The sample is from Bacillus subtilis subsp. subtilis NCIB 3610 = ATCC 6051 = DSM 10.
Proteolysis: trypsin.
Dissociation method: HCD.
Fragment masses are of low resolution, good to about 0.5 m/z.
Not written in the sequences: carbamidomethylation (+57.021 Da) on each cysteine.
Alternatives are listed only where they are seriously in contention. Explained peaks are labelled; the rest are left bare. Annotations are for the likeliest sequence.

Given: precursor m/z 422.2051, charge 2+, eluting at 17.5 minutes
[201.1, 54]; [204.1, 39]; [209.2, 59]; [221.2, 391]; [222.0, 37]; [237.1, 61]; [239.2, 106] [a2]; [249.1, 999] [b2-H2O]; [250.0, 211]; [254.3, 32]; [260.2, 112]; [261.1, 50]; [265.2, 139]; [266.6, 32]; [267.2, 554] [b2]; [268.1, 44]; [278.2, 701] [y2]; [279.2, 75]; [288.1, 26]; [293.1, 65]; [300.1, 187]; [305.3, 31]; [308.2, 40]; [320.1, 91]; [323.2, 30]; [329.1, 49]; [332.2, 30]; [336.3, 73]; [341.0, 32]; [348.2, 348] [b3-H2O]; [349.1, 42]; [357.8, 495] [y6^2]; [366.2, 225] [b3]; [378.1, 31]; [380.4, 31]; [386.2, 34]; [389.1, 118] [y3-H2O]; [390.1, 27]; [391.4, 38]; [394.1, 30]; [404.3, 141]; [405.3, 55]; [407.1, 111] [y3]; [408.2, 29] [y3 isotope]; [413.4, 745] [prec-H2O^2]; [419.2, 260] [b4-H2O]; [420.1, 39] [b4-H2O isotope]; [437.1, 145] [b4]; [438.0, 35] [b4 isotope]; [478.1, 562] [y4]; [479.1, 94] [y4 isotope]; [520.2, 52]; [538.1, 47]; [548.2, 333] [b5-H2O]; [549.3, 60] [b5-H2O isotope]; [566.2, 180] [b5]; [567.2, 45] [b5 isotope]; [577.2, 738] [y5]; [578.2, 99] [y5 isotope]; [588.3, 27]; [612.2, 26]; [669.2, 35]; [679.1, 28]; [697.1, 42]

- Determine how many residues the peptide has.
  Its length is 7 residues.

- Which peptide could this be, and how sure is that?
  - EHVAEMK	high